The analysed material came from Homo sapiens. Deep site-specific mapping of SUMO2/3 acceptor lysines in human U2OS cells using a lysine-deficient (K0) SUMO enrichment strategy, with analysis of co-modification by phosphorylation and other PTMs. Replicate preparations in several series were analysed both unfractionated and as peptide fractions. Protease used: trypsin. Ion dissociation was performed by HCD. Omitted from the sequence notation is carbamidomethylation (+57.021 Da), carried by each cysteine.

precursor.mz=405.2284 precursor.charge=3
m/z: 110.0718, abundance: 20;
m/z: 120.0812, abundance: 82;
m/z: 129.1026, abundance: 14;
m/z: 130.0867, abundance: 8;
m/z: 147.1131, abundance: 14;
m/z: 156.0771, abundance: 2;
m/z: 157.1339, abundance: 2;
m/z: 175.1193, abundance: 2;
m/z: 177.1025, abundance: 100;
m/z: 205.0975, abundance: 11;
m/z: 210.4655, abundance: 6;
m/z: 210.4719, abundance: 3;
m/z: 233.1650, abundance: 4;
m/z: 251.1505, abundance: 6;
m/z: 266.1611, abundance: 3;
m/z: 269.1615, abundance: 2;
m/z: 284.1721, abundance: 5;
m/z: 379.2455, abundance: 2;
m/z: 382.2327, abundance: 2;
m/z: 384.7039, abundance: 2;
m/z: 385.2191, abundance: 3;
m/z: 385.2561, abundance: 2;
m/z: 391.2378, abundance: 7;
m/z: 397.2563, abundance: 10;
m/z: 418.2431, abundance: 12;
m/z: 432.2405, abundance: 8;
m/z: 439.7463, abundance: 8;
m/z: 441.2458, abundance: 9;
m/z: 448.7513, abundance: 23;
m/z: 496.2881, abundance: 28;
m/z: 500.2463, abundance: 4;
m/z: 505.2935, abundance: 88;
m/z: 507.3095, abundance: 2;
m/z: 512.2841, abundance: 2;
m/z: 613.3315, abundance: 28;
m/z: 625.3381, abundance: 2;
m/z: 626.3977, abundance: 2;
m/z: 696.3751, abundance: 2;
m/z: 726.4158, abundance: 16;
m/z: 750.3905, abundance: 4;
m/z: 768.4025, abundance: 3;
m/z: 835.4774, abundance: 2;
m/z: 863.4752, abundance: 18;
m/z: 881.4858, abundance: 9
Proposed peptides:
- GFIDRLDLHK - 0.99
Modifications: none
Molecular formula: C55H88N16O15
Backbone bonds with an ion: 7 of 9
Order not fixed by the main ion series: G1-F2, R5-L6
Peak annotations: 110.07 [imm(H)] | 120.08 [imm(F)] | 129.10 [y1-H2O] | 130.09 [y1-NH3] | 147.11 [y1] | 177.10 [a2] | 205.10 [b2] | 251.15 [int LH] | 266.16 [y2-H2O] | 284.17 [y2] | 379.25 [y3-H2O] | 382.23 [y6-H2O^2] | 385.22 [int IDR] | 391.24 [y6^2] | 397.26 [y3] | 439.75 [y7-H2O^2] | 448.75 [y7^2] | 496.29 [y8-H2O^2] | 500.25 [int DRLD] | 505.29 [y8^2] | 512.28 [y4]